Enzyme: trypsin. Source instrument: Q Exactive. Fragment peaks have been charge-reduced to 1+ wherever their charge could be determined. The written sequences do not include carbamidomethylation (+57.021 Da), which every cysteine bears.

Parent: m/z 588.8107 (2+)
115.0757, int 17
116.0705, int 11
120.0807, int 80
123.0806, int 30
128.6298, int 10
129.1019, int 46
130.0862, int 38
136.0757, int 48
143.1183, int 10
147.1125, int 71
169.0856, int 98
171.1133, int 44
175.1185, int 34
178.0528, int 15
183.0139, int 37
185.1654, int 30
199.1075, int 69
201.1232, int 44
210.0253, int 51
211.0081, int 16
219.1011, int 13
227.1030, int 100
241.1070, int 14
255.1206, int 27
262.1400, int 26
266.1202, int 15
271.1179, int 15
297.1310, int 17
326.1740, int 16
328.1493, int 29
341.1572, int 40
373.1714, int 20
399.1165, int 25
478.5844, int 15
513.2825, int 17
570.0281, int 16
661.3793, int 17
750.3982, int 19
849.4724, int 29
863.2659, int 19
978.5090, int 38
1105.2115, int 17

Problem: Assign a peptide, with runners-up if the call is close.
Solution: TPEVIFVEDK
Certainty: 99%

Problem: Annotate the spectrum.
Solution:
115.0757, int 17 none
116.0705, int 11 none
120.0807, int 80 imm F
123.0806, int 30 none
128.6298, int 10 none
129.1019, int 46 y1-H2O
130.0862, int 38 y1-NH3
136.0757, int 48 none
143.1183, int 10 none
147.1125, int 71 y1
169.0856, int 98 none
171.1133, int 44 a2
175.1185, int 34 none
178.0528, int 15 none
183.0139, int 37 none
185.1654, int 30 none
199.1075, int 69 b2
201.1232, int 44 none
210.0253, int 51 none
211.0081, int 16 none
219.1011, int 13 none
227.1030, int 100 none
241.1070, int 14 none
255.1206, int 27 none
262.1400, int 26 y2
266.1202, int 15 none
271.1179, int 15 none
297.1310, int 17 none
326.1740, int 16 none
328.1493, int 29 b3
341.1572, int 40 none
373.1714, int 20 y3-H2O
399.1165, int 25 none
478.5844, int 15 none
513.2825, int 17 none
570.0281, int 16 none
661.3793, int 17 none
750.3982, int 19 y6
849.4724, int 29 y7
863.2659, int 19 none
978.5090, int 38 y8
1105.2115, int 17 none

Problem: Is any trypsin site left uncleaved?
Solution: It has none.

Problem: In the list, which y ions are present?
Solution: y1, y2, y6, y7 and y8.

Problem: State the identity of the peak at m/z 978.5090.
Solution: Ion y8 is the peak at m/z 978.5090: the last 8 residues (EVIFVEDK), charge 1+.

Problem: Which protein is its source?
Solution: Ribosome-binding factor A (rbfA, Q31RD2), residues 90 to 99.